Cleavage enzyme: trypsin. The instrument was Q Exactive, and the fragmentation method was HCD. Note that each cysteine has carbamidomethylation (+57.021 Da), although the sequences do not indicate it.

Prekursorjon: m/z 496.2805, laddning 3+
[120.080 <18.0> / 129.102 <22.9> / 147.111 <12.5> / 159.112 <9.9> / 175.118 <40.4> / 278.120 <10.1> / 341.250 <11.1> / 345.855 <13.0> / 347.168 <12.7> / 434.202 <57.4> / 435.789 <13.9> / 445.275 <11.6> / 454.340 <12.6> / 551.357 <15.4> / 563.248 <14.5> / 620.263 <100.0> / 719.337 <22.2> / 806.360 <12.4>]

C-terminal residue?
Arginine (R)

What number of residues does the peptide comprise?
Number of residues: 14.

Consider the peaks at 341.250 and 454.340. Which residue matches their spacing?
The step is 113.090; leucine or isoleucine (L/I) has residue mass 113.084 and matches it.

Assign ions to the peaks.
175.118 y1, 341.250 b3, 347.168 y3, 434.202 y4, 454.340 b4, 551.357 b5-17, 563.248 y5, 620.263 y6, 719.337 y7, 806.360 y8

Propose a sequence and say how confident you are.
KLVLNISVGESGDR
Chance of being right: 99%
Could also be: nothing close